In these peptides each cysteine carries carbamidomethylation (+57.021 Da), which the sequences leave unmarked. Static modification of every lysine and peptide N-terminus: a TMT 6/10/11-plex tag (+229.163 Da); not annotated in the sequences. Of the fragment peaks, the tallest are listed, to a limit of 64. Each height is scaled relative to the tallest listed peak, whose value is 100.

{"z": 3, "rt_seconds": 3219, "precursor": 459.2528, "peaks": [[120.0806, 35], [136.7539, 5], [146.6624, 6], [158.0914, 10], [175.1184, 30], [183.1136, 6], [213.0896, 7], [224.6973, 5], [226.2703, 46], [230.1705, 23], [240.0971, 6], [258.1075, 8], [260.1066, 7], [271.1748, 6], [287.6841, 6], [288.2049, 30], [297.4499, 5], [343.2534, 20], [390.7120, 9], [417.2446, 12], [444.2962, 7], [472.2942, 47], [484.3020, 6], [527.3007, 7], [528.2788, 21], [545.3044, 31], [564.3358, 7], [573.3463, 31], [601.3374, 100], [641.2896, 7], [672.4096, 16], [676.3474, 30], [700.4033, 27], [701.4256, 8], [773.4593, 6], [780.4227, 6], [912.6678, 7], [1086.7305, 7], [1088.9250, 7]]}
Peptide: LEEVMQELR
Confidence in the match: confident
Could also be: none
PTMs: only the fixed ones; Elemental formula: C56[13C]4H103N14[15N]O19S; Calculated monoisotopic mass: 1374.7380 Da; Backbone bonds with an ion: 8 of 8; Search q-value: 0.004; Protein's organism: Homo sapiens; Observed mass: 1374.737 Da; Order taken from the database: none
Assigned peaks: y1-NH3+ 158.09; y1+ 175.12; intact tag 230.17; int QE-H2O 240.10; int QE 258.11; int MQ 260.11; y2-NH3+ 271.17; y2+ 288.20; b1+ 343.25; y3+ 417.24; a2+ 444.30; b2+ 472.29; y4-H2O+ 527.30; y4-NH3+ 528.28; y4+ 545.30; a3+ 573.35; b3+ 601.34; a4+ 672.41; y5+ 676.35; b4+ 700.40

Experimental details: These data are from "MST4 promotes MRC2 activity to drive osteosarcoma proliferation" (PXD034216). The sample under study is from Homo sapiens. The sample: strain: SaOS-2; material: osteosarcoma cells; tmt mix: MST4 overexpression and empty vector control, three replicates each. Cleavage enzyme: trypsin. Acquisition details: instrument Orbitrap Fusion, fragmentation HCD.